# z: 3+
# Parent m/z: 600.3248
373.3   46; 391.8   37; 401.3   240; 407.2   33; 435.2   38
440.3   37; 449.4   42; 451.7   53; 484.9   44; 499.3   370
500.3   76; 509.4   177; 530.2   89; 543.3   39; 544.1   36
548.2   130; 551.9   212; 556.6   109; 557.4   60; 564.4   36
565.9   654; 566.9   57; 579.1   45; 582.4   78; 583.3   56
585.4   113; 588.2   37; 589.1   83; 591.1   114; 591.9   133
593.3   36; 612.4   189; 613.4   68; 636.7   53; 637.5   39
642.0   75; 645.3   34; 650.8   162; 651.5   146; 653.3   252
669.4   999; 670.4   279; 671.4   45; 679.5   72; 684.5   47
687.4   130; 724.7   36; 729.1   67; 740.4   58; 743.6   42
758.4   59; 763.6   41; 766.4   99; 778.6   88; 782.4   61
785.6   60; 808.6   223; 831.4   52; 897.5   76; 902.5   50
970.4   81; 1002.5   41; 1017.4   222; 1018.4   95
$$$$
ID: DEKPLTFADIGIPTGPK
Estimated probability: 0.99
Chemical formula: C82H131N19O26
Monoisotopic mass: 1797.9513 Da
Mass error: +0.7 ppm
Backbone bonds with an ion: 8 of 16
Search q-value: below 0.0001
Precursor neutral mass: 1797.953 Da
Stretches of unproven order: D1-K3, P4-F7, P13-G15, P16-K17
Labelled peaks: b3 at 373.3, y8++ at 391.8, y9++ at 449.4, b8++ at 451.7, y10++ at 484.9, y5 at 499.3, y5 isotope at 500.3, b9++ at 509.4, b10++ at 565.9, b11-H2O++ at 585.4, y6 at 612.4, y6 isotope at 613.4, b12++ at 650.8, y7 at 669.4, y7 isotope at 670.4, b15++ at 778.6, y8 at 782.4, b7 at 831.4, y9 at 897.5, b8 at 902.5, b9 at 1017.4, b9 isotope at 1018.4

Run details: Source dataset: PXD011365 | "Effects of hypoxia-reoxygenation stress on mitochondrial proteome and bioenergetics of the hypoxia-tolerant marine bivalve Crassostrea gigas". Sample from Magallana gigas. The sample: material: gill mitochondria; extract: phosphoprotein-enriched mitochondrial proteins. The proteins underwent trypsin digestion. Expect fragment mass errors of up to 0.5 m/z.